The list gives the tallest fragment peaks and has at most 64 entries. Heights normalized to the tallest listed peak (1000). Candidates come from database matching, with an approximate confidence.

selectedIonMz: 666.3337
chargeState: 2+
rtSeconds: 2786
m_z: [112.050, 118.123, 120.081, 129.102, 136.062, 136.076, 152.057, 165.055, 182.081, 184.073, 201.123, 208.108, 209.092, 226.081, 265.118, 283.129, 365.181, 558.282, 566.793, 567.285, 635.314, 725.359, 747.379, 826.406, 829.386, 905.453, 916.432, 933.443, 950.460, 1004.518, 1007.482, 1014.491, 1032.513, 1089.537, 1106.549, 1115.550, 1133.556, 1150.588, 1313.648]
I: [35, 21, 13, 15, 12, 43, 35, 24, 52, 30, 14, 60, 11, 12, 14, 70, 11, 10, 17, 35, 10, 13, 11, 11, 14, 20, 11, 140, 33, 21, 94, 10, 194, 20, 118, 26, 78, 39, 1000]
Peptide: QPVGPERGEVTY 0.90
Theoretical neutral mass: 1330.6517 Da | Mass error: +0.8 ppm | Bond coverage: 4 of 11 | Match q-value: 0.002 | Protein's organism: Homo sapiens
Fragment ions: y1 at 182.081, y2 at 283.129, y9 at 1007.482, y10 at 1106.549, b11 at 1150.588, y2-H2O at 265.118, b2-H2O at 208.108, b2-NH3 at 209.092, b4-NH3 at 365.181, b7-NH3 at 747.379, b9-NH3 at 933.443, b10-NH3 at 1032.513, b11-NH3 at 1133.556, b11-H2O 2+ at 566.793, b11-NH3 2+ at 567.285, int VT at 201.123, imm Y at 136.076

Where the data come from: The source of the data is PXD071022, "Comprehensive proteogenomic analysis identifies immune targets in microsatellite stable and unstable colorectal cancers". The sample under study is from Homo sapiens. The sample: material: primary tumor tissue (sigmoid colon); clinical group: colon adenocarcinoma; extract: HLA class I peptides (W6/32 immunoprecipitation). Data were acquired on peptides that had not been treated with a protease. Instrument: Orbitrap Ascend.